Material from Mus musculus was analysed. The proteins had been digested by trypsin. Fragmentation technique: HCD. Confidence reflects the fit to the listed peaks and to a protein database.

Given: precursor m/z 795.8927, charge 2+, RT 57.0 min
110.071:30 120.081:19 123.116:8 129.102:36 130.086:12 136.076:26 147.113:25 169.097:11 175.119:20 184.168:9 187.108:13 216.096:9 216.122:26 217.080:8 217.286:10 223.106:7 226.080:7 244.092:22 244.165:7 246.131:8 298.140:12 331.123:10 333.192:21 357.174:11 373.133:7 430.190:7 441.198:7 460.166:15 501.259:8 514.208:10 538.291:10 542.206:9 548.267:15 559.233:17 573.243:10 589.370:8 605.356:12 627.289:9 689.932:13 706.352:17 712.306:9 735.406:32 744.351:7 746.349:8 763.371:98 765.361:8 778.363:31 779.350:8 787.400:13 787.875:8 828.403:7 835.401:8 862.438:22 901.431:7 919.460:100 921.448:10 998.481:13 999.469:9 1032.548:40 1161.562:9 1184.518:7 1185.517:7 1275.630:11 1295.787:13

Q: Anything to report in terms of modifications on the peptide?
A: No reportable modification.

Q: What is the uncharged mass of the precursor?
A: The neutral mass is 1589.771 Da, from (m/z − 1.00728) × 2.

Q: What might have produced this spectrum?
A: VSENELGVGGTSQWK
How sure: 0.99

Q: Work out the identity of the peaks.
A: 919.460 -> y9, 763.371 -> y7, 1032.548 -> y10, 129.102 -> y1-H2O, 147.113 -> y1, 862.438 -> y8, 244.092 -> internal EN, 333.192 -> y2, 559.233 -> b5, 706.352 -> y6, 460.166 -> internal SENE, 187.108 -> b2, 130.086 -> y1-NH3, 298.140 -> b3-H2O, 357.174 -> internal NEL, 1275.630 -> y12, 169.097 -> b2-H2O, 331.123 -> internal SEN, 542.206 -> b5-NH3, 216.096 -> internal SQ, 712.306 -> b7-NH3, 217.080 -> internal SE, 746.349 -> y14(2+), 828.403 -> b8, 226.080 -> internal EN-H2O, 373.133 -> internal ENE, 430.190 -> b4

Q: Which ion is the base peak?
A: The peak at m/z 919.460 is y9: the last 9 residues (GVGGTSQWK), charge 1+.

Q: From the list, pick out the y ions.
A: y1, y2, y6, y7, y8, y9, y10, y12 and y14.

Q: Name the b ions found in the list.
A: b2, b4, b5 and b8.

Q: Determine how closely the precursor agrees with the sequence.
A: A theoretical m/z of 795.8916 puts the error at +1.4 ppm.